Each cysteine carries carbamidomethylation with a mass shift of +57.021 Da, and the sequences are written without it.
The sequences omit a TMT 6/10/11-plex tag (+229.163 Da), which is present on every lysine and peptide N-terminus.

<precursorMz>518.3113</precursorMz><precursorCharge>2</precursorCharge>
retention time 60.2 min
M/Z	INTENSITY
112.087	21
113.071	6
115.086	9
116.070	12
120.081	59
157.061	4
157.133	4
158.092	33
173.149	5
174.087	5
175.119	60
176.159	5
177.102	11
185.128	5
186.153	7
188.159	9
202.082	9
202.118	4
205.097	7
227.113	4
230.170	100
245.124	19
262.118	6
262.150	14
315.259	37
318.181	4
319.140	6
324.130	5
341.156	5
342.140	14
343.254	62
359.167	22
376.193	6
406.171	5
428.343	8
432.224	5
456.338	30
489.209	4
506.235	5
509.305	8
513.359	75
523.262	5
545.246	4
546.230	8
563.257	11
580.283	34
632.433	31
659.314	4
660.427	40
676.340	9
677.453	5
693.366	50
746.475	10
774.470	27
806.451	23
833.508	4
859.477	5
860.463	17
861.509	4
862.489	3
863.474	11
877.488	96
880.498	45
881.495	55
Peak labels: {"175.119": "y1 +R", "262.150": "y2 +S", "376.193": "y3 +N", "523.262": "y4 +F", "580.283": "y5 +G", "693.366": "y6 +I", "343.254": "b1 +L", "456.338": "b2 +I", "513.359": "b3 +G", "660.427": "b4 +F", "774.470": "b5 +N", "861.509": "b6 +S", "158.092": "y1-NH3", "245.124": "y2-NH3", "359.167": "y3-NH3", "506.235": "y4-NH3", "563.257": "y5-NH3", "676.340": "y6-NH3", "315.259": "a1", "428.343": "a2", "632.433": "a4", "746.475": "a5", "833.508": "a6", "509.305": "prec-H2O++", "174.087": "int(NS-CO)", "177.102": "int(GF-CO)", "202.082": "int(NS)", "205.097": "int(GF)", "262.118": "int(FN)", "318.181": "int(IGF)", "319.140": "int(GFN)", "406.171": "int(GFNS)", "432.224": "int(IGFN)", "112.087": "imm R-NH3", "120.081": "imm F", "230.170": "tag ion"}
Sequence: LIGFNSR
How sure: 0.99
Chemical formula: C44[13C]4H79N12[15N]O12
Theoretical neutral mass: 1034.6076 Da
Mass error: +0.5 ppm
Backbone bonds with an ion: 6 of 6
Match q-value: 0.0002
Residues whose order the peaks leave open: none

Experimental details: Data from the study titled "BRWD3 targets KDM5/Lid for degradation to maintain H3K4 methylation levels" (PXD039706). Species of origin: Drosophila melanogaster. Conditions of this sample: material: embryos; time: 18-24 h after egg laying; extract: anti-HA immunoprecipitation; mixed conditions: BRWD3-HA IP and Oregon-R control IP, 3 replicates each. Peptides were produced with trypsin as the protease. The spectra come from Orbitrap Fusion, and fragmentation was by HCD.